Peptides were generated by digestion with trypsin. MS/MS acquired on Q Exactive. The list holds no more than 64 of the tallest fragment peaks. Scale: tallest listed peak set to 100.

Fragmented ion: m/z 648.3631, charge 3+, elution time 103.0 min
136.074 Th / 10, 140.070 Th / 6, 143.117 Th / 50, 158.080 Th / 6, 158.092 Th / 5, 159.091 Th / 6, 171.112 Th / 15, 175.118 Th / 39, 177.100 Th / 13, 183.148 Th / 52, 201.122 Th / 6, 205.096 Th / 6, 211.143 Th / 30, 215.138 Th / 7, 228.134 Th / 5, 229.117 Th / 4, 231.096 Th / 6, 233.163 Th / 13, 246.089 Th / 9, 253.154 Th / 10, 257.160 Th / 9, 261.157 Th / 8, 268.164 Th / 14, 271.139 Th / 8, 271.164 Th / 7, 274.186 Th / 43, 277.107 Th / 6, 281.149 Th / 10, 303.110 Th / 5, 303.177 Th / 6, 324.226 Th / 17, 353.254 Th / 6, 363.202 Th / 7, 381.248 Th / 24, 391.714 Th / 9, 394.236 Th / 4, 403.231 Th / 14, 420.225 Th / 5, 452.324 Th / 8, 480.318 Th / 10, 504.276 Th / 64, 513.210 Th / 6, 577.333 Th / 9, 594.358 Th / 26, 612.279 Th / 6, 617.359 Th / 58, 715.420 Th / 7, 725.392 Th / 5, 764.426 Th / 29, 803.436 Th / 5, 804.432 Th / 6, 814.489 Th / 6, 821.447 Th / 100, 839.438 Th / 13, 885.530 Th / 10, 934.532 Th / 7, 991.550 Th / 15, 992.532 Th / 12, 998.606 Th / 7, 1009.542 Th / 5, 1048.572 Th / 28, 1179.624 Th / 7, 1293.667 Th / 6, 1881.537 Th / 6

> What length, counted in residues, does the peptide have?
It has 19 residues.

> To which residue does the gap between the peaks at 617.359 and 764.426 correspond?
Gap: 147.067 | Match: phenylalanine (F) | Residue mass: 147.068

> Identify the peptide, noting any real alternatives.
GIPILGVNMGGLGFLTEVR
ID confidence: high

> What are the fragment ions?
mz,ion
143.117,a2
158.092,y1-NH3
171.112,b2
175.118,y1
177.100,int GF-CO
183.148,int IP-CO
201.122,int EV-CO
205.096,int GF
211.143,int IP
215.138,int LT
228.134,int GGL
229.117,int EV
231.096,int TE
233.163,int FL-CO
246.089,int NM
257.160,y2-NH3
261.157,int FL
268.164,b3
271.139,int GVN
274.186,y2
303.110,int NMG
324.226,int IPI
353.254,a4
381.248,b4
403.231,y3
480.318,int PILGV
504.276,y4
594.358,int PILGVN
617.359,y5
764.426,y6
803.436,y7-H2O
821.447,y7
934.532,y8
991.550,y9
1009.542,b11
1048.572,y10
1179.624,y11
1293.667,y12

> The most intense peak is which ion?
The ion y7 accounts for m/z 821.447: the last 7 residues (GFLTEVR), charge 1+.

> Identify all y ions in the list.
y1, y2, y3, y4, y5, y6, y7, y8, y9, y10, y11 and y12.